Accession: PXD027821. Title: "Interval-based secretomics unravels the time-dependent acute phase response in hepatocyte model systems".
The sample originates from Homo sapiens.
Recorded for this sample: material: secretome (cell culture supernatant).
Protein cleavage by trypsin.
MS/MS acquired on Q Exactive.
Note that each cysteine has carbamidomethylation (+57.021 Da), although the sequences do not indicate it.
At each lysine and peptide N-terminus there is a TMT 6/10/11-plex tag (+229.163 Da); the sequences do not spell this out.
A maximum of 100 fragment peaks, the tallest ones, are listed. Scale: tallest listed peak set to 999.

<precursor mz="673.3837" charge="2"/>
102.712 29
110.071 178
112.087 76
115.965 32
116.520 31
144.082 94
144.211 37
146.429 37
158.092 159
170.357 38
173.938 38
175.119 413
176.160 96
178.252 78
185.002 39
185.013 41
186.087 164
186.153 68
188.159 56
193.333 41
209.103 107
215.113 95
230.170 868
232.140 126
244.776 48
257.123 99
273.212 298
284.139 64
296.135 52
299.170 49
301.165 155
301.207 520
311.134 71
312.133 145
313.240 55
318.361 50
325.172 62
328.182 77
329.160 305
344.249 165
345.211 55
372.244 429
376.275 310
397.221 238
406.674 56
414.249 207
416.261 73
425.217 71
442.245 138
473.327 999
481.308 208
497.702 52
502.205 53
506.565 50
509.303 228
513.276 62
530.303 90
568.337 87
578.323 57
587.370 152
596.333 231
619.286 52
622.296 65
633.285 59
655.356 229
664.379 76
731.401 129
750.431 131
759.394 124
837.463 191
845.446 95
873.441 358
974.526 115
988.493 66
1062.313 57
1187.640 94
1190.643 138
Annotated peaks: 110.071 is imm(H), 209.103 is int. AH, 230.170 is whole tag, 273.212 is a1, 296.135 is int. AHS, 301.207 is b1, 344.249 is a2, 372.244 is b2, 376.275 is y1, 473.327 is y2, 481.308 is a3, 502.205 is int. HSYN, 509.303 is b3, 568.337 is a4, 578.323 is b4-H2O, 587.370 is y3, 596.333 is b4, 664.379 is parent-H2O^2+, 731.401 is a5, 750.431 is y4, 759.394 is b5, 837.463 is y5, 845.446 is a6, 873.441 is b6, 974.526 is y6
Likeliest peptide: AAHSYNPK
ID confidence: confident, 99%
Mass error: -2.0 ppm | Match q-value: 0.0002 | Protein: YTH domain-containing family protein 1 (YTHDF1, Q9BYJ9) | Order not fixed by the main ion series: none